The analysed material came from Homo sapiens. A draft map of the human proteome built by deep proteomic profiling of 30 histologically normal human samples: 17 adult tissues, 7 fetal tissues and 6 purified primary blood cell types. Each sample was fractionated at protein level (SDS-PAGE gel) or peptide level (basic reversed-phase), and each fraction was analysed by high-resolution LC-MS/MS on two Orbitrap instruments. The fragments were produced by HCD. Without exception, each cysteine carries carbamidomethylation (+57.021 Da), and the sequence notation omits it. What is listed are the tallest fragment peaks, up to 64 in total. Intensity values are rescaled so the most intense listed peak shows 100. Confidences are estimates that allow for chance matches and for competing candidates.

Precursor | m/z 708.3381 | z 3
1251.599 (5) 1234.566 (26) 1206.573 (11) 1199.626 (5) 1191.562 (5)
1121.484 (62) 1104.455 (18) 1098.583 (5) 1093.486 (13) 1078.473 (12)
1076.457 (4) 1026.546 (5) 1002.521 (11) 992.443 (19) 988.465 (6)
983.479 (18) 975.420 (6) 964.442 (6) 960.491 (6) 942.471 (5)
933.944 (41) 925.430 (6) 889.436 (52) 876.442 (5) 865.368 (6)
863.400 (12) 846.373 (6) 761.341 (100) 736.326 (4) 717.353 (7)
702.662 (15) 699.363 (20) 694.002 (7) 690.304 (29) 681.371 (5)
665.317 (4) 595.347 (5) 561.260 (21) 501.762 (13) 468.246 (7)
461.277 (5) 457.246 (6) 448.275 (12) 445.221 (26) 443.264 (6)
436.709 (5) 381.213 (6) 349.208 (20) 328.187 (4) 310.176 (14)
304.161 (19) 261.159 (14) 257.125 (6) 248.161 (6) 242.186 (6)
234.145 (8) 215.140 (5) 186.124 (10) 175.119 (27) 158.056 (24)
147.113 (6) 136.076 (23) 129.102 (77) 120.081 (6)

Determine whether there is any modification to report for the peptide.
Yes, the peptide has carbamylation on the N-terminus.

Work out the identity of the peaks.
- 175.119: y1
- 304.161: y2
- 561.260: y4
- 690.304: y5
- 761.341: y6
- 889.436: y7
- 445.221: y7^2
- 1002.521: y8
- 501.762: y8^2
- 933.944: y15^2
- 983.479: y16^2
- 158.056: b1
- 257.125: b2
- 863.400: b7
- 992.443: b8
- 1121.484: b9
- 1234.566: b10
- 717.353: b12^2
- 436.709: y7-NH3^2
- 925.430: y15-NH3^2
- 846.373: b7-NH3
- 975.420: b8-NH3
- 1104.455: b9-NH3
- 964.442: a8
- 1093.486: a9
- 1206.573: a10
- 702.662: p-NH3^3
- 242.186: internal-IK
- 120.081: Imm-F

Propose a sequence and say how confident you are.
[Carbamyl]-NVSSRFEEEIKAEQEER, 0.99

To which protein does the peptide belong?
EF-hand domain-containing protein D2 (EFHD2, Q96C19), residues 202 to 218.

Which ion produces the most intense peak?
The ion y6 gives the peak at m/z 761.341; it corresponds to the last 6 residues (AEQEER), charge 1+.